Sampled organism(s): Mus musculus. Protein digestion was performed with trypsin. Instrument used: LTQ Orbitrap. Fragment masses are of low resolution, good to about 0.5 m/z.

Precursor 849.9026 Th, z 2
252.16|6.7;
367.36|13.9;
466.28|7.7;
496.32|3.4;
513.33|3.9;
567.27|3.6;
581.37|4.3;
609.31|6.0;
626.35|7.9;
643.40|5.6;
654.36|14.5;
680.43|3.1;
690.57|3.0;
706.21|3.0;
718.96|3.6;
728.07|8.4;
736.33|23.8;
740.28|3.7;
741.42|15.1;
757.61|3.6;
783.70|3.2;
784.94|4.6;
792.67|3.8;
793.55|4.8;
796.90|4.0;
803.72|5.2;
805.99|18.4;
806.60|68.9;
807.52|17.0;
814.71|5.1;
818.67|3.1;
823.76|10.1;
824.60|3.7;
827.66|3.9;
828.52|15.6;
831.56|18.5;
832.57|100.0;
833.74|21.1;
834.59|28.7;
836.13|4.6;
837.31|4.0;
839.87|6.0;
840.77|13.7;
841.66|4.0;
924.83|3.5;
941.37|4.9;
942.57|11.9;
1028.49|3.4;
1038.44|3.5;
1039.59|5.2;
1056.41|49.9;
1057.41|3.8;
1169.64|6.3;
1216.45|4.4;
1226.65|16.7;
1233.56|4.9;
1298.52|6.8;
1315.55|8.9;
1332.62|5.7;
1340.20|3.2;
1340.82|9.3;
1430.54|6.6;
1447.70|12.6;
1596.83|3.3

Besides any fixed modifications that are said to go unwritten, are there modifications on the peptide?
Yes. Modification list: a heavy SILAC label on R16.

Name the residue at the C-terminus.
R = arginine.

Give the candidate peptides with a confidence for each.
INMNGINNSSGMVDAR(+6) (confidence 99%)

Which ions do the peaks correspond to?
252.16 → y2
367.36 → y3
466.28 → y4
654.36 → y6
741.42 → y7
828.52 → y8
942.57 → y9
1056.41 → y10
1169.64 → y11
1226.65 → y12
1340.82 → y13
736.33 → y14++
793.55 → y15++
643.40 → b6
757.61 → b7
1233.56 → b12
1332.62 → b13
1447.70 → b14
1038.44 → y10-H2O
1039.59 → y10-NH3
513.33 → b5-NH3
626.35 → b6-NH3
740.28 → b7-NH3
941.37 → b9-NH3
1028.49 → b10-NH3
1216.45 → b12-NH3
1315.55 → b13-NH3
1430.54 → b14-NH3
840.77 → parent-H2O++
1057.41 → y10 isotope

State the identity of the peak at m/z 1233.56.
m/z 1233.56: b12, the first 12 residues (INMNGINNSSGM), charge 1+.

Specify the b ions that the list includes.
b6, b7, b12, b13 and b14.

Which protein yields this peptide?
Ubiquitin-conjugating enzyme E2 variant 2 (Ube2v2, Q9D2M8), residues 86 to 101.